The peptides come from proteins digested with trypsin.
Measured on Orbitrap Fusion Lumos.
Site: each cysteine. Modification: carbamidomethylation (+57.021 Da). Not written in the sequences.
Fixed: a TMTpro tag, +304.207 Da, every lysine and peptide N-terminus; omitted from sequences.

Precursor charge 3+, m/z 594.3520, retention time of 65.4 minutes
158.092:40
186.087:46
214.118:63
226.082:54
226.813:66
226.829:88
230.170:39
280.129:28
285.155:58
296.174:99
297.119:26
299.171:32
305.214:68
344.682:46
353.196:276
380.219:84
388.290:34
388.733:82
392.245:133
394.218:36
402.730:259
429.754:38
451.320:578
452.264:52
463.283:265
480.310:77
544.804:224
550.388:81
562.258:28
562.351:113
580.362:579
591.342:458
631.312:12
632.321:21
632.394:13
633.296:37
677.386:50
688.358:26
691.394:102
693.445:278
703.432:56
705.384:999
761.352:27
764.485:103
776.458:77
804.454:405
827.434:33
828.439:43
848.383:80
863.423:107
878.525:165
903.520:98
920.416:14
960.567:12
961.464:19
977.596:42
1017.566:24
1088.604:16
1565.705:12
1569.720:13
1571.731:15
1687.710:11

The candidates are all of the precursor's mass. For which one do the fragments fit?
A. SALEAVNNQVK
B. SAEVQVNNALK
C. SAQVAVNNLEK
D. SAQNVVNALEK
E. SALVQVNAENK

D fits best. Match counts for b and y ions: 5 for A, 4 for B, 7 for C, 14 for D and 3 for E.

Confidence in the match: firm
Ion assignments: internal-NA-CO 158.092; internal-NA 186.087; internal-NV 214.118; internal-VNA 285.155; internal-NAL 299.171; whole tag 305.214; b1 392.245; y1 451.320; b2 463.283; y2-H2O 562.351; y2 580.362; b3 591.342; a4 677.386; b4-NH3 688.358; y3 693.445; b4 705.384; y4 764.485; a5 776.458; b5 804.454; y5 878.525; b6 903.520; y6-NH3 960.567; y6 977.596; b7 1017.566; b8 1088.604